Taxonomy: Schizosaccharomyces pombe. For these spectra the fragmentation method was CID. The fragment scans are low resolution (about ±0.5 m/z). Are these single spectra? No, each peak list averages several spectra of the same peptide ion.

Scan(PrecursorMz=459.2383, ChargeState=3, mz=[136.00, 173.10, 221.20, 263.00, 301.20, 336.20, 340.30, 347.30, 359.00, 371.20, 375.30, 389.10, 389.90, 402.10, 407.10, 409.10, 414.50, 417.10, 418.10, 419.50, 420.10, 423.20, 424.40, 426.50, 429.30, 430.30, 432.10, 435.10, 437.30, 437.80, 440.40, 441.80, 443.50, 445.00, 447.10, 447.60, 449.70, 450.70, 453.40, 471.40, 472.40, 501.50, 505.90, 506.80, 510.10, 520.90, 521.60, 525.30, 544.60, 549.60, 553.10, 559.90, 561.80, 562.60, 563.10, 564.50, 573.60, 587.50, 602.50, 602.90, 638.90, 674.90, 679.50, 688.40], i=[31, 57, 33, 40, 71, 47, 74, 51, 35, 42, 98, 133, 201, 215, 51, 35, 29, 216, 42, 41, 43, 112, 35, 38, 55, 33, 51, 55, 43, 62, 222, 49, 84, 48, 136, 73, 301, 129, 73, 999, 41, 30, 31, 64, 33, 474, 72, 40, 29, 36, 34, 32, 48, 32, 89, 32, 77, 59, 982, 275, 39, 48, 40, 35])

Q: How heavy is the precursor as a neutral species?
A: The m/z less the proton mass (1.00728), all multiplied by 3, is 1374.693 Da.

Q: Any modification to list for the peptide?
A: No modification to report.

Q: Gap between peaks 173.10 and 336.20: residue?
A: They sit 163.10 apart, and that matches tyrosine (Y) (residue mass 163.06).

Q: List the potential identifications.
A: GDYVYVHQGPLK
Est. probability: 99%
Lower-ranked matches: n/a

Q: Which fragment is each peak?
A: 389.90 (y(7)(2+)), 471.40 (y(8)(2+)), 520.90 (y(9)(2+)), 602.50 (y(10)(2+)), 402.10 (y(10)(3+)), 440.40 (y(11)(3+)), 173.10 (b(2)), 336.20 (b(3)), 435.10 (b(4)), 417.10 (b(4)-H2O), 136.00 (immonium Y), 418.10 (b(4)-H2O+i)

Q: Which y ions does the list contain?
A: y7, y8, y9, y10 and y11.

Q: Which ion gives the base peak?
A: That's y(8)(2+) at m/z 471.40, in other words the last 8 residues (YVHQGPLK), charge 2+.